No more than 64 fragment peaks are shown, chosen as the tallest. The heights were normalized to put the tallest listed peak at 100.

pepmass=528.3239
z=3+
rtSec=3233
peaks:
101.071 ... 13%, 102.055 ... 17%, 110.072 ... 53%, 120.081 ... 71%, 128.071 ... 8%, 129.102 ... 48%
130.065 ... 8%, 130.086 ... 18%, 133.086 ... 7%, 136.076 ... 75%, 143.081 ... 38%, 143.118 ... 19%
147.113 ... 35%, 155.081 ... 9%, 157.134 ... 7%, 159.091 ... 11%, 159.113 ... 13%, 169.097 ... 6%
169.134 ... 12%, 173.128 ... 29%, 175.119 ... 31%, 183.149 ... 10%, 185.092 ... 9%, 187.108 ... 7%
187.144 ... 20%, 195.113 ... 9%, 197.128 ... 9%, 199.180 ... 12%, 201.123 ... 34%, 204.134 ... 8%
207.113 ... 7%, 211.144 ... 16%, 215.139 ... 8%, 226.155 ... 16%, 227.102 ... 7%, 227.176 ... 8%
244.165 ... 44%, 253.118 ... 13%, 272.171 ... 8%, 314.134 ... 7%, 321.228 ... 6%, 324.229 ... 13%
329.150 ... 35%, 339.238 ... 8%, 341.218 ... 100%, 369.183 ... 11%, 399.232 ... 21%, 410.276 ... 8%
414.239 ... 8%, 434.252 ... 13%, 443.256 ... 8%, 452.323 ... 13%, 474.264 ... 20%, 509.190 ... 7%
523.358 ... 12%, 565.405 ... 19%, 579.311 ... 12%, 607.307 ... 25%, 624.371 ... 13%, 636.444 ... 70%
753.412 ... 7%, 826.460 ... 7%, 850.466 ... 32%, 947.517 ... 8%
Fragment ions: 102.06 [immonium E], 129.10 [y1-H2O+], 130.09 [y1-NH3+], 147.11 [y1+], 226.16 [b2+], 244.17 [y2+], 314.13 [internal PES], 321.23 [b3-H2O+], 324.23 [internal PLI], 339.24 [b3+], 341.22 [y3+], 452.32 [b4+], 474.26 [y9++], 565.41 [b5+], 607.31 [internal PPESPV], 624.37 [y6+], 636.44 [b6+], 753.41 [y7+], 850.47 [y8+], 947.52 [y9+]
First choice: KPLILAPPESPVPPK (99%)
Modified residues: none
Calculated mass: 1581.9494 Da
Precursor error: +0.3 ppm
Explained intensity: 41%
Bond coverage: 11 of 14
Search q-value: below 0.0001
Protein: Ribosomal L1 domain-containing protein CG13096 (CG13096, Q9VLK2)
Organism: Drosophila melanogaster
Measured neutral mass: 1581.950 Da
Residues whose order the peaks leave open: K1-P2, S10-V12

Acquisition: Source organism: Drosophila melanogaster. Cleaved with trypsin. For these measurements the instrument was Q Exactive and fragmentation was done by HCD.